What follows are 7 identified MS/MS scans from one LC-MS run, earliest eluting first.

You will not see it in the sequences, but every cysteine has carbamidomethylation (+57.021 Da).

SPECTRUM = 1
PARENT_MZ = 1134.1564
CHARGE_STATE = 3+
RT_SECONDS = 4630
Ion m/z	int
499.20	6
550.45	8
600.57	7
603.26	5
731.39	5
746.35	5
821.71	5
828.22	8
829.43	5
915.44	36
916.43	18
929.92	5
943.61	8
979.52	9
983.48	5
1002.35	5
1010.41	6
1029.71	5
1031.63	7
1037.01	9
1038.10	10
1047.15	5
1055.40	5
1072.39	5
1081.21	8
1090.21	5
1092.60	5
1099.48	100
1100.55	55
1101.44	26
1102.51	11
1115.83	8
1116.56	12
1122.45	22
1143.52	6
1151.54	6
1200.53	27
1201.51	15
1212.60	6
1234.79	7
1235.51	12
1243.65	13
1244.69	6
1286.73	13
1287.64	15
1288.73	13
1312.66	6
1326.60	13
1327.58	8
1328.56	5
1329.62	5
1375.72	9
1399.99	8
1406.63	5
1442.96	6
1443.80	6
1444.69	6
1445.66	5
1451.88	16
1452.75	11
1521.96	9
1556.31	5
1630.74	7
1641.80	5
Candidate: KVEAAPEEEDNNPFAEDADETPSPSQEDSPR, probability 0.99
Theoretical neutral mass: 3399.4499 Da
Mass error: -0.7 ppm
Bond coverage: 15 of 30
Measured neutral mass: 3399.447 Da
Stretches of unproven order: K1-A5, P6-E9, D10-N11, P13-A15, A18-D19, P24-S25, E27-D28, S29-R31
Fragment annotation: 603.26 [y5] | 731.39 [y6] | 915.44 [y8] | 1002.35 [y9] | 1099.48 [y10] | 1200.53 [y11] | 1329.62 [y12] | 1630.74 [y15] | 1038.10 [y19++] | 1451.88 [y26++] | 499.20 [b5] | 983.48 [b9] | 1212.60 [b11] | 1326.60 [b12] | 1641.80 [b15] | 821.71 [b15++] | 943.61 [b17++] | 1151.54 [b21++] | 1243.65 [b23++] | 1399.99 [b26++] | 1521.96 [b28++] | 1312.66 [y12-NH3] | 1406.63 [b13-NH3] | 1556.31 [b29-H2O++] | 916.43 [y8 isotope] | 1100.55 [y10 isotope] | 1201.51 [y11 isotope] | 1327.58 [b12 isotope]

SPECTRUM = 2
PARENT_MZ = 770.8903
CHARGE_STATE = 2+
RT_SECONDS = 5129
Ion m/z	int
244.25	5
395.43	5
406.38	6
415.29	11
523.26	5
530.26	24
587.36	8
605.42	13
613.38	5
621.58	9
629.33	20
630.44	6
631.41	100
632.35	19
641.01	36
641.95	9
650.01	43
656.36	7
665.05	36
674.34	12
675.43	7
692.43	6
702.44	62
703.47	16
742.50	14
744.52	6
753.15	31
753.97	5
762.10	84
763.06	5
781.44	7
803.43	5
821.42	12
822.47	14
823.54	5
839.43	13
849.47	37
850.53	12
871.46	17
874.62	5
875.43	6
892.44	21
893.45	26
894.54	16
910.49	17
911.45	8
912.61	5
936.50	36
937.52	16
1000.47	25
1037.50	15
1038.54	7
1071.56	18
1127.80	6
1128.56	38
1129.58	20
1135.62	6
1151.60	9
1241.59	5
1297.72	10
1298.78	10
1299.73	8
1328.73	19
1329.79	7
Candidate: LEFNTSFAPQTGTK, probability 0.90
Theoretical neutral mass: 1539.7569 Da
Mass error: +5.9 ppm
Bond coverage: 8 of 13
Measured neutral mass: 1539.766 Da
Stretches of unproven order: L1-E2, P9-Q10, T11-K14
Fragment annotation: 406.38 [y4] | 631.41 [y6] | 702.44 [y7] | 849.47 [y8] | 936.50 [y9] | 1037.50 [y10] | 1151.60 [y11] | 1298.78 [y12] | 650.01 [y12++] | 605.42 [b5] | 692.43 [b6] | 839.43 [b7] | 910.49 [b8] | 1135.62 [b10] | 613.38 [y6-H2O] | 641.01 [y12-H2O++] | 587.36 [b5-H2O] | 674.34 [b6-H2O] | 821.42 [b7-H2O] | 822.47 [b7-NH3] | 892.44 [b8-H2O] | 893.45 [b8-NH3] | 762.10 [precursor-H2O++] | 632.35 [y6 isotope] | 703.47 [y7 isotope] | 823.54 [b7-NH3 isotope] | 850.53 [y8 isotope] | 894.54 [b8-NH3 isotope] | 911.45 [b8 isotope] | 937.52 [y9 isotope] | 1038.54 [y10 isotope] | 1299.73 [y12 isotope]

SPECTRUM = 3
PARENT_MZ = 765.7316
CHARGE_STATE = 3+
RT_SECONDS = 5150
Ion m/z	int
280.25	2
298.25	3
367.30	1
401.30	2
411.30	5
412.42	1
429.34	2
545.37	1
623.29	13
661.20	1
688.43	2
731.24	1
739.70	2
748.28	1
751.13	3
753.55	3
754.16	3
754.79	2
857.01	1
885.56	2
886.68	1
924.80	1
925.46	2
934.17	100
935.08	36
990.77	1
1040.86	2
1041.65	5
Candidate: ITTIPGPDPTTKEDGNLADIAR, probability 0.90
Theoretical neutral mass: 2294.1754 Da
Mass error: -1.1 ppm
Bond coverage: 4 of 21
Measured neutral mass: 2294.173 Da
Stretches of unproven order: I1-T2, T3-I4, G6-D8, P9-R22
Fragment annotation: 751.13 [y14++] | 885.56 [y17++] | 934.17 [y18++] | 623.29 [y18+++] | 1040.86 [y20++] | 429.34 [b4] | 298.25 [b3-H2O] | 411.30 [b4-H2O] | 753.55 [b15-H2O++] | 412.42 [b4-H2O isotope]

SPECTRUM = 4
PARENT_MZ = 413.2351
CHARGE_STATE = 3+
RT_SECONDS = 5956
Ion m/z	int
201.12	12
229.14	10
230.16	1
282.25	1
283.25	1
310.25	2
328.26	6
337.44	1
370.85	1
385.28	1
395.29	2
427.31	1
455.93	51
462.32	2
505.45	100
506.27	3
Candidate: DLVGIDTLVHR, probability 0.90
Theoretical neutral mass: 1236.6826 Da
Mass error: +0.7 ppm
Bond coverage: 2 of 10
Measured neutral mass: 1236.683 Da
Stretches of unproven order: D1-L2, G4-R11
Fragment annotation: 455.93 [y8++] | 505.45 [y9++] | 229.14 [b2] | 328.26 [b3] | 310.25 [b3-H2O] | 201.12 [a2]

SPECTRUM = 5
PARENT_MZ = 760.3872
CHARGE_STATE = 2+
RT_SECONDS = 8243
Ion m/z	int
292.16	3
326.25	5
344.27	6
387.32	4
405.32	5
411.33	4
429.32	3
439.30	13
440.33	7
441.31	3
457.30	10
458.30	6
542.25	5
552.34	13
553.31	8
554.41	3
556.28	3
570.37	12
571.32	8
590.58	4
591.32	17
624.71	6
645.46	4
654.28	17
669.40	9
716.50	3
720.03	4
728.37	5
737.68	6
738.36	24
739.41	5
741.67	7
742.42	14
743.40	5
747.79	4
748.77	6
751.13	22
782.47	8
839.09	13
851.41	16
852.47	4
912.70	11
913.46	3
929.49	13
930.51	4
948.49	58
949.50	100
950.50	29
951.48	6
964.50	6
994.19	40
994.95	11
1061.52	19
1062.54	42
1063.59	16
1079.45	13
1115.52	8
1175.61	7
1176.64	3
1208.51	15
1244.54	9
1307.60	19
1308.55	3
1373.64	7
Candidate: VIVEDLLM[Oxidation]WEEK, probability 0.99
Theoretical neutral mass: 1518.7640 Da
Mass error: -2.7 ppm
Bond coverage: 10 of 11
Measured neutral mass: 1518.760 Da
Stretches of unproven order: V1-I2
Fragment annotation: 405.32 [y3] | 591.32 [y4] | 738.36 [y5] | 851.41 [y6] | 964.50 [y7] | 1079.45 [y8] | 1208.51 [y9] | 1307.60 [y10] | 654.28 [y10++] | 441.31 [b4] | 556.28 [b5] | 669.40 [b6] | 782.47 [b7] | 929.49 [b8] | 1115.52 [b9] | 1244.54 [b10] | 1373.64 [b11] | 1061.52 [y8-H2O] | 1062.54 [y8-NH3] | 739.41 [y5 isotope] | 852.47 [y6 isotope] | 930.51 [b8 isotope] | 1063.59 [y8-NH3 isotope] | 1308.55 [y10 isotope]

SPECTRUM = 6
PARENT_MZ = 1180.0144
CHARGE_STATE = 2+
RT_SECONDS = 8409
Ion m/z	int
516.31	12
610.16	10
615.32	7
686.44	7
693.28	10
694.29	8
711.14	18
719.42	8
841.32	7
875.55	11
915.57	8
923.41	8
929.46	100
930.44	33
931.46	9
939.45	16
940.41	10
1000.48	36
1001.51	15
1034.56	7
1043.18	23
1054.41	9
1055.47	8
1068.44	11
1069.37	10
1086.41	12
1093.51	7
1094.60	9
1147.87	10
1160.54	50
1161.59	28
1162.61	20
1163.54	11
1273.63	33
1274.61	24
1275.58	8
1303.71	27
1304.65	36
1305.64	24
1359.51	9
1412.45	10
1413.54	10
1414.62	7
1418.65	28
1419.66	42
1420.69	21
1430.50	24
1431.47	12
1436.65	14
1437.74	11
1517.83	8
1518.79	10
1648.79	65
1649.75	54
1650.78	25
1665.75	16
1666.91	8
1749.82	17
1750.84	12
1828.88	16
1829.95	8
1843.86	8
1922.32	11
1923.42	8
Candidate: NCYGDTPDYLCAPIENMLGR, probability 0.99
Theoretical neutral mass: 2358.0079 Da
Mass error: +2.7 ppm
Bond coverage: 9 of 19
Measured neutral mass: 2358.014 Da
Stretches of unproven order: N1-C2, Y3-D5, P7-D8, P13-I14, E15-R20
Fragment annotation: 719.42 [y6] | 929.46 [y8] | 1000.48 [y9] | 1160.54 [y10] | 1273.63 [y11] | 1436.65 [y12] | 1648.79 [y14] | 1749.82 [y15] | 875.55 [y15++] | 1043.18 [y18++] | 610.16 [b5] | 711.14 [b6] | 923.41 [b8] | 1086.41 [b9] | 1359.51 [b11] | 1430.50 [b12] | 1418.65 [y12-H2O] | 1419.66 [y12-NH3] | 693.28 [b6-H2O] | 1068.44 [b9-H2O] | 1412.45 [b12-H2O] | 1413.54 [b12-NH3] | 930.44 [y8 isotope] | 1001.51 [y9 isotope] | 1161.59 [y10 isotope] | 1274.61 [y11 isotope] | 1414.62 [b12-NH3 isotope] | 1420.69 [y12-NH3 isotope] | 1431.47 [b12 isotope] | 1437.74 [y12 isotope] | 1649.75 [y14 isotope] | 1750.84 [y15 isotope]

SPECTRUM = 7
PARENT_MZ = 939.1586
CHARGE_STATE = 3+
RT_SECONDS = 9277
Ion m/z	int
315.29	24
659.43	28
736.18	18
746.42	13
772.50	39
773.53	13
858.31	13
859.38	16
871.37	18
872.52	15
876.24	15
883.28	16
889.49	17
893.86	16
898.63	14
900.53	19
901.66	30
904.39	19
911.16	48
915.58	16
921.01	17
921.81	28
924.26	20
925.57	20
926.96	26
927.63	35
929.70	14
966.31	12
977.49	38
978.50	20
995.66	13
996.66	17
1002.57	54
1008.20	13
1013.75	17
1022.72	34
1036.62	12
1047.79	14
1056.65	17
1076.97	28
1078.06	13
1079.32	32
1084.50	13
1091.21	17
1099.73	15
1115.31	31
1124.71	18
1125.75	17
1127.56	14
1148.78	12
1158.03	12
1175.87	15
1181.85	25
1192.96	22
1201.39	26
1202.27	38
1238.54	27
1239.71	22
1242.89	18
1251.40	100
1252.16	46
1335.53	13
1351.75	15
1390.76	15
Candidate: STLITDGNSPINLFNTANGIIGGMVPAK, probability 0.90
Theoretical neutral mass: 2814.4586 Da
Mass error: -1.6 ppm
Bond coverage: 11 of 27
Measured neutral mass: 2814.454 Da
Stretches of unproven order: S1-I4, T5-S9, N12-T16, N18-G19, G22-V25, P26-A27
Fragment annotation: 315.29 [y3] | 659.43 [y7] | 772.50 [y8] | 1056.65 [y11] | 1127.56 [y12] | 859.38 [y17++] | 915.58 [y18++] | 1201.39 [y24++] | 889.49 [b9] | 1099.73 [b11] | 966.31 [b19++] | 1022.72 [b20++] | 1079.32 [b21++] | 1251.40 [b25++] | 1335.53 [b27++] | 925.57 [y10-NH3] | 1013.75 [b20-H2O++] | 773.53 [y8 isotope]

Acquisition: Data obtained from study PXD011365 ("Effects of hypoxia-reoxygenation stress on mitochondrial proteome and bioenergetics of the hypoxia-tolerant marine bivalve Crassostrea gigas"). The sample was prepared from Magallana gigas. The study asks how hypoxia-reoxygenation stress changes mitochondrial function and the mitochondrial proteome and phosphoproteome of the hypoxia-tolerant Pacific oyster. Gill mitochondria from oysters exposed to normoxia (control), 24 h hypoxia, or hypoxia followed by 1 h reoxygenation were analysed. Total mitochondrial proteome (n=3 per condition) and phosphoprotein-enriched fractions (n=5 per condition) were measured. Experimental condition: material: gill mitochondria; extract: phosphoprotein-enriched mitochondrial proteins. Digest: trypsin. Fragmentation was done with CID. Fragment tolerance: 0.5 m/z.